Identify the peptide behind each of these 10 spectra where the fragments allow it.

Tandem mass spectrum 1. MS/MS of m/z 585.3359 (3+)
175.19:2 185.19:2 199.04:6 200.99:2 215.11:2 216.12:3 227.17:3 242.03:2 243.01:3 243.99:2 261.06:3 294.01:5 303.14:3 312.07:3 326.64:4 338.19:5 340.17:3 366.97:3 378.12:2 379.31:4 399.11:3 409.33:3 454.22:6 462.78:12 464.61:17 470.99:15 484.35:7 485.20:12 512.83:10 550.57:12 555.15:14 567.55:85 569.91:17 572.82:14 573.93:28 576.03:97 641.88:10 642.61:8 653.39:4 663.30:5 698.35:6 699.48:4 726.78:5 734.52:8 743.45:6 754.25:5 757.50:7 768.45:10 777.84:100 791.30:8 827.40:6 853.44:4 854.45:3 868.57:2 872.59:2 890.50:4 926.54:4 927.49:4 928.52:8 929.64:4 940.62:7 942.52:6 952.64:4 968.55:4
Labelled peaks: no ion series assigned
Ranked matches: unknown

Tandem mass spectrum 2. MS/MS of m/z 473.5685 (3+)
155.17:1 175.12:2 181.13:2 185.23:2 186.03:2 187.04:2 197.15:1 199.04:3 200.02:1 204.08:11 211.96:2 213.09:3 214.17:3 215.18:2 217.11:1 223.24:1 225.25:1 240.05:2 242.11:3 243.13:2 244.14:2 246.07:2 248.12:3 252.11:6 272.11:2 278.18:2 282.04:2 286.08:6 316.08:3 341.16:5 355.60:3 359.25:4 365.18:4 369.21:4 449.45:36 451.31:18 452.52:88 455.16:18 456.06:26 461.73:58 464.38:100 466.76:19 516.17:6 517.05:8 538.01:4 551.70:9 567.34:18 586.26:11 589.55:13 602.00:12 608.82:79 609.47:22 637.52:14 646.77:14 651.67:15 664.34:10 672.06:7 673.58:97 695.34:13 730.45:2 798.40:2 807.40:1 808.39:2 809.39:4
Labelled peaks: no ion series assigned
Ranked matches: none found

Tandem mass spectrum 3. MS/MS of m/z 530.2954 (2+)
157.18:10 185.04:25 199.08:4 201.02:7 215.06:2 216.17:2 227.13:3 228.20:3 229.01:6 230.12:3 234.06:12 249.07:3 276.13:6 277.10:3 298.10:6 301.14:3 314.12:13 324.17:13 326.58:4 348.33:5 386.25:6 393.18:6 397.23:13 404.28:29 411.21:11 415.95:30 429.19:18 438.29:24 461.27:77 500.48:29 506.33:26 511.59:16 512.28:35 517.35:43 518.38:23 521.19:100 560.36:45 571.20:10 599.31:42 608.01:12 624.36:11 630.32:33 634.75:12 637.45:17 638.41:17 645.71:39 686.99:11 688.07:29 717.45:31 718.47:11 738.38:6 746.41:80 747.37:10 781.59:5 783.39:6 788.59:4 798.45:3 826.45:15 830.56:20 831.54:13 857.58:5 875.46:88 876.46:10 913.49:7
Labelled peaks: y(2) 298.10, y(3) 461.27, y(4) 560.36, y(6) 788.59, y(7) 875.46, y(7)²⁺ 438.29, b(6) 599.31, a(2) 157.18, b(2) or y(1) 185.04, precursor-H2O²⁺ 521.19, y(7) 13C 876.46
Ranked matches: {"SPSEVVYLR(+10)": 0.60, "something else": 0.40}

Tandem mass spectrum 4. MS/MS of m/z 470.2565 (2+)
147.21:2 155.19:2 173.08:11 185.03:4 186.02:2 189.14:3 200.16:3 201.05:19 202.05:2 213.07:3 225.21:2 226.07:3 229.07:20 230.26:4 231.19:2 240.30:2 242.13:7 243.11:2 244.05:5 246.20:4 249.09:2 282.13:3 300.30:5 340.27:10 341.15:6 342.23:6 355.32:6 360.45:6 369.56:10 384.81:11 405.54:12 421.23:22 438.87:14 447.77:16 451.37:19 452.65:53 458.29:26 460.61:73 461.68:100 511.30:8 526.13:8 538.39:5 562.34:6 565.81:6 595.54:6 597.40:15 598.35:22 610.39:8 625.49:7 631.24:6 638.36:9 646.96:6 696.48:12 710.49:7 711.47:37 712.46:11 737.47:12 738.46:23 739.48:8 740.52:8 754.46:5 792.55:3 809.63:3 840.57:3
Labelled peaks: y(1) 155.19, y(4) 511.30, y(5) 598.35, y(6) 711.47, y(7) 840.57, b(2) 229.07, a(2) 201.05, precursor-H2O²⁺ 461.68, y(6) 13C 712.46
Ranked matches: {"VELSPMQK(+8)": 0.99}

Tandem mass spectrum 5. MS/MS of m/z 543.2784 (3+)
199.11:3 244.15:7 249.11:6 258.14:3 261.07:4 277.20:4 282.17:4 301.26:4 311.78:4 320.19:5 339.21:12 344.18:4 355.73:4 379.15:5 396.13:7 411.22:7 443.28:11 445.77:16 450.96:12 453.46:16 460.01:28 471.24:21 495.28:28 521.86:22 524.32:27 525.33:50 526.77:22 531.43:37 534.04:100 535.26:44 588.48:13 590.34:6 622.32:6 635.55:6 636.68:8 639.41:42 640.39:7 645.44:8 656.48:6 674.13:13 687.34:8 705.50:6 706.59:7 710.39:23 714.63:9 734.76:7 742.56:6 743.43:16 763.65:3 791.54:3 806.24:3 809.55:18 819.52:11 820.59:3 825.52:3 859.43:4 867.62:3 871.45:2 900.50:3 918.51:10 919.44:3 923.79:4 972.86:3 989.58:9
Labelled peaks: y(2) 282.17, y(3) 339.21, y(5) 639.41, y(5)²⁺ 320.19, y(6) 710.39, y(6)²⁺ 355.73, y(7) 809.55, y(14)²⁺ 743.43, b(4) 301.26, b(8) 705.50, b(9) 819.52, b(10) 918.51, b(10)²⁺ 460.01, b(11) 989.58, b(11)²⁺ 495.28, b(12)²⁺ 588.48, b(13)²⁺ 645.44, b(14)²⁺ 674.13, y(5)-NH3 622.32, b(10)-H2O 900.50, b(10)-H2O²⁺ 450.96, y(4) or y(8)-H2O²⁺ 453.46, y(5) 13C 640.39, b(9) 13C 820.59, b(10) 13C 919.44
Ranked matches: {"AAGTGFTVNVAWNGPR(+10)": 0.99}

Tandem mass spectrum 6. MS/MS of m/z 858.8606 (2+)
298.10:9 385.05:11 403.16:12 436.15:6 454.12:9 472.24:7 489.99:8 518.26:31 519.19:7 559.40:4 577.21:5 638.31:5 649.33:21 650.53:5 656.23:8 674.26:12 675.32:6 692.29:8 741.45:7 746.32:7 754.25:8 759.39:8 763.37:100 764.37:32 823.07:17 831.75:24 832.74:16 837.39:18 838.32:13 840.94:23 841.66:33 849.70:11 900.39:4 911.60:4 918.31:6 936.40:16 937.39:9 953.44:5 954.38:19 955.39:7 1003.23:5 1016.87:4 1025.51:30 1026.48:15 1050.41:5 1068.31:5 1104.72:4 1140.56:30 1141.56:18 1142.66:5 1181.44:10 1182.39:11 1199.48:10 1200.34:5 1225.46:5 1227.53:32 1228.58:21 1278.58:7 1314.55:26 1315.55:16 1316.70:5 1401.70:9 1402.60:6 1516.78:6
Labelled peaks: y(4) 518.26, y(5) 649.33, y(6) 763.37, y(8) 1025.51, y(9) 1140.56, y(10) 1227.53, y(11) 1314.55, y(12) 1401.70, y(13) 1516.78, b(6) 577.21, b(7) 692.29, b(9) 954.38, b(10) 1068.31, b(11) 1199.48, y(6)-NH3 746.32, b(3)-H2O 298.10, b(4)-H2O 385.05, b(5)-H2O 472.24, b(7)-H2O 674.26, b(8)-H2O 837.39, b(9)-H2O 936.40, b(10)-H2O 1050.41, b(11)-H2O 1181.44, b(11)-NH3 1182.39, b(4) or y(3) 403.16, precursor-H2O²⁺ 849.70, y(4) 13C 519.19, y(5) 13C 650.53, b(7)-H2O 13C 675.32, y(6) 13C 764.37, b(8)-H2O 13C 838.32, b(9)-H2O 13C 937.39, b(9) 13C 955.39, y(8) 13C 1026.48, y(9) 13C 1141.56, b(11) 13C 1200.34, y(10) 13C 1228.58, y(11) 13C 1315.55, y(12) 13C 1402.60
Ranked matches: {"EADSSSDYVNMDFTK(+8)": 0.99}

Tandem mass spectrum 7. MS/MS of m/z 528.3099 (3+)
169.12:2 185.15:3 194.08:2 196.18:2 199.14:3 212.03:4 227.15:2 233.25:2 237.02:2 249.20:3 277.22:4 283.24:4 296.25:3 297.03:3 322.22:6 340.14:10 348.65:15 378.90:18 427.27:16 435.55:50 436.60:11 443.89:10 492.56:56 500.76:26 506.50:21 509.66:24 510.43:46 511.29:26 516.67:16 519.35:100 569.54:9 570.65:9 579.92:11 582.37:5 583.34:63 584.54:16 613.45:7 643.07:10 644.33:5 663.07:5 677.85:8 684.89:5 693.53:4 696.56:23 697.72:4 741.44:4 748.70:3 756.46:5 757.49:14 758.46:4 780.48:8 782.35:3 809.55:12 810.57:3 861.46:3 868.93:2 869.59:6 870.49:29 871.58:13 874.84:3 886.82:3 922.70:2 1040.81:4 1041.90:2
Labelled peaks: y(2) 212.03, y(3) 283.24, y(5) 427.27, y(7) 583.34, y(8) 696.56, y(8)²⁺ 348.65, y(9) 809.55, y(10) 922.70, b(9)²⁺ 500.76, y(4)-H2O 322.22, b(6)-NH3 644.33, b(7)-H2O 756.46, b(7)-NH3 757.49, b(8)-H2O 869.59, b(8)-NH3 870.49, b(8)-H2O²⁺ 435.55, b(12)-H2O²⁺ 613.45, y(7) 13C 584.54, y(8) 13C 697.72, b(7)-NH3 13C 758.46, y(9) 13C 810.57, b(8)-NH3 13C 871.58
Ranked matches: {"QPQGHLLLIGVSGAGK(+8)": 0.99}

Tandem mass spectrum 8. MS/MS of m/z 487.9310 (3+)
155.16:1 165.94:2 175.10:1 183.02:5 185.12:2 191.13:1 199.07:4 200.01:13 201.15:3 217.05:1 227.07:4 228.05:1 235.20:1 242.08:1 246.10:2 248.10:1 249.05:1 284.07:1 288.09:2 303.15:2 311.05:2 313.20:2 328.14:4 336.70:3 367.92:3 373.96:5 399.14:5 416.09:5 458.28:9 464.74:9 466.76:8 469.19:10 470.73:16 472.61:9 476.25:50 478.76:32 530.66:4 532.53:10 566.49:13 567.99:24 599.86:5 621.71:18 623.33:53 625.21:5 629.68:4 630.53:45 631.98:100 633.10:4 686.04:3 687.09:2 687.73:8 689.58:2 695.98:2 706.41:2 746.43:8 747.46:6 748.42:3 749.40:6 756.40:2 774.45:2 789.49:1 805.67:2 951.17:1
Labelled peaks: y(6)²⁺ 367.92, y(8)²⁺ 476.25, y(9)²⁺ 532.53, y(10)²⁺ 567.99, y(11)²⁺ 631.98, y(12)²⁺ 695.98, b(2) 200.01, b(3) 328.14, b(4) 399.14, b(2)-NH3 183.02, y(11)-NH3²⁺ or y(11)-H2O²⁺ 623.33
Ranked matches: {"AQQALSELHTVEK(+8)": 0.99}

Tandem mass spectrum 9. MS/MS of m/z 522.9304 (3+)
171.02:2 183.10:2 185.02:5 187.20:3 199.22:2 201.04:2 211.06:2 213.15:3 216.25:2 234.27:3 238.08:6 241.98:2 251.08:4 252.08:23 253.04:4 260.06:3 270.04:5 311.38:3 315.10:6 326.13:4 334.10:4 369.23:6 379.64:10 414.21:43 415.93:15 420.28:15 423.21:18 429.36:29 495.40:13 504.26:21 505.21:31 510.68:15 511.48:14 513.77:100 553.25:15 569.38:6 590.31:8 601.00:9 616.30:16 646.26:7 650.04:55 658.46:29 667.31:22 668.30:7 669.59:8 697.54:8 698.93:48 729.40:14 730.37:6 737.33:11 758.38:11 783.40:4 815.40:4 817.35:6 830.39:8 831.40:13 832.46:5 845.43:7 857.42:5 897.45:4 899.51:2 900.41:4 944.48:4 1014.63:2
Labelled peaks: y(2) 252.08, y(4) 553.25, y(5) 667.31, y(5)²⁺ 334.10, y(6) 830.39, y(6)²⁺ 415.93, y(11)²⁺ 698.93, y(12)³⁺ 504.26, b(2) 171.02, b(7) 737.33, b(7)²⁺ 369.23, b(8) 900.41, b(10)²⁺ 601.00, b(11)²⁺ 658.46, y(5) 13C 668.30
Ranked matches: {"GLDK(+8)EVSYNWDPK(+8)": 0.99}

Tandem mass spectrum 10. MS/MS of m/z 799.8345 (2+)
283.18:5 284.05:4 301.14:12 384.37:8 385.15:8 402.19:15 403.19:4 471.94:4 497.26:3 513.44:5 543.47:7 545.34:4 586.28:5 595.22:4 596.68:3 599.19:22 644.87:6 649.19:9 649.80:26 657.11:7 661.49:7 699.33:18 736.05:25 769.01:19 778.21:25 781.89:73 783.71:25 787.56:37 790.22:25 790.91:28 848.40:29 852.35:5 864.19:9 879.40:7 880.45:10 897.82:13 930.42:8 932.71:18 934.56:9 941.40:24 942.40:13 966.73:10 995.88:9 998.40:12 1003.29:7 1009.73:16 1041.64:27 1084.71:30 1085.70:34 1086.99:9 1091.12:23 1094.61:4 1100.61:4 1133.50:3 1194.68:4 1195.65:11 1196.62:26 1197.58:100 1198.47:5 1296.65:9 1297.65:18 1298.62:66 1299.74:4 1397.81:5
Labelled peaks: y(8) 1100.61, y(9) 1197.58, y(9)²⁺ 599.19, y(10) 1298.62, y(10)²⁺ 649.80, y(11) 1397.81, y(11)²⁺ 699.33, b(3) 301.14, b(4) 402.19, b(3)-H2O 283.18, b(4)-H2O 384.37, b(9)-H2O 1003.29, b(10)-NH3 1133.50, a(6) 586.28, precursor-H2O²⁺ 790.91, b(4) 13C 403.19, y(9) 13C 1198.47, y(10) 13C 1299.74
Ranked matches: {"NSVTPDM(ox)MEEMYK(+8)": 0.40, "NSVTPDMM(ox)EEMYK(+8)": 0.35, "something else": 0.25}

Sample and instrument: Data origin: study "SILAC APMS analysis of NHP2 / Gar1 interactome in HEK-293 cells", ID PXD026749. Source species: Homo sapiens. Affinity purification coupled to triple SILAC quantification was used to map the interactomes of the box H/ACA RNP core proteins NHP2 and GAR1 in human cells, to identify assembly intermediates and associated factors. GFP-tagged baits were induced for 3 h in stable cell lines, and GFP-Trap immunoprecipitates from differently labelled control and bait cells were pooled and analysed together. Protease used: trypsin. Analysis was carried out on LTQ Orbitrap Elite. Fragment tolerance: 0.5 m/z.